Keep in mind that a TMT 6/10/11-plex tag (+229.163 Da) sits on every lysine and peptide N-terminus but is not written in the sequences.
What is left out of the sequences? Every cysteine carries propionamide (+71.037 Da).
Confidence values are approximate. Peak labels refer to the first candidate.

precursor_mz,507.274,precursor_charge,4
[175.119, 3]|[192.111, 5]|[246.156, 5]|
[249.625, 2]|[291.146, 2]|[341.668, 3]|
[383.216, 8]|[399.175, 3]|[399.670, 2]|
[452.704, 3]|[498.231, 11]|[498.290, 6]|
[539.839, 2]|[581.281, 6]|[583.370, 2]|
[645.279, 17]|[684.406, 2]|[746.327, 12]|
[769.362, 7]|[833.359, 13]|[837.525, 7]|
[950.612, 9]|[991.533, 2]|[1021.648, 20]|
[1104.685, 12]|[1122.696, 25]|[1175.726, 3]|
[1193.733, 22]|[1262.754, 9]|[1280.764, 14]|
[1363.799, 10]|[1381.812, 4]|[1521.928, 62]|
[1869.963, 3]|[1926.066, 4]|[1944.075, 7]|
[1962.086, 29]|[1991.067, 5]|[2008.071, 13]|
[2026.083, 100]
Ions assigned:
mz,ion
175.12,y1
246.16,y2
383.22,y3
192.11,y3^2
249.63,y4^2
645.28,y5
746.33,y6
833.36,y7
452.70,y8^2
837.53,b3
950.61,b4
1021.65,b5
1122.70,b6
1193.73,b7
1280.76,b8
1381.81,b9
581.28,y5-CH4SO
769.36,y7-CH4SO
1104.69,b6-H2O
1175.73,b7-H2O
1262.75,b8-H2O
1363.80,b9-H2O
2026.08,precursor
Rank 1: SKYLATASTM[Oxidation]DHAR
Est. probability: 99%
Elemental formula: C81[13C]8H146N22[15N]2O27S
Calculated monoisotopic mass: 2025.0719 Da
Neutral mass: 2025.067 Da
Residues whose order the peaks leave open: S1-Y3

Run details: Species: Mus musculus. Sample conditions: material: brain myelin; mixed conditions: wild type and FA2H knockout at 6, 13 and 17 months. Proteins were digested with trypsin. These spectra were measured on LTQ Orbitrap Velos. Peaks come from MaxQuant's processed lists, in which most multiply charged fragments are given as 1+.